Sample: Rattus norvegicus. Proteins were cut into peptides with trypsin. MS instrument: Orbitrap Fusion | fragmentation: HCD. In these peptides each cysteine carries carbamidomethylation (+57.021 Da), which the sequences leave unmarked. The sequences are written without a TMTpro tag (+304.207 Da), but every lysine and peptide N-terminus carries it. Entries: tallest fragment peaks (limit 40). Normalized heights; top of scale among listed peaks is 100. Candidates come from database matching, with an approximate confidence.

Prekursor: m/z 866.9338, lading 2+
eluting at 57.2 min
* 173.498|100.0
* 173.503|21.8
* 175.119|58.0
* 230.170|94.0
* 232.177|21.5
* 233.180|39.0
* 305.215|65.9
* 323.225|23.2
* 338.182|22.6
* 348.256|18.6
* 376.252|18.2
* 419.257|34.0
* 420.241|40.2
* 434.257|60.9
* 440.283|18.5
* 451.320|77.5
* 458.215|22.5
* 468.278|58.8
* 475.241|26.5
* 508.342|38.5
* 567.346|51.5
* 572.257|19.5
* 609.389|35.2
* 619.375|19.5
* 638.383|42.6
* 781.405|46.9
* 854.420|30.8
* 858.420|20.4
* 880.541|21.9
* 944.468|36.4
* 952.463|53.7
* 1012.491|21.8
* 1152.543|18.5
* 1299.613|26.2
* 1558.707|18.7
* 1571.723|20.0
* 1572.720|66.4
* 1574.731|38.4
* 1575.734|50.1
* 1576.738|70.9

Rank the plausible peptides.
EFAEYVTNHYR (99%)

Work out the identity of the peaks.
175.12 is y1; 305.22 is intact tag; 338.18 is y2; 434.26 is b1; 458.22 is y3-17; 475.24 is y3; 572.26 is y4-17; 781.41 is b4; 858.42 is precursor-17^2; 944.47 is b5; 952.46 is y7; 1152.54 is y9; 1299.61 is y10

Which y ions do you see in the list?
y1, y2, y3, y7, y9 and y10.

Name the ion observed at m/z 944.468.
That's b5 at m/z 944.468, in other words the first 5 residues (EFAEY), charge 1+.

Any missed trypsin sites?
Zero missed sites.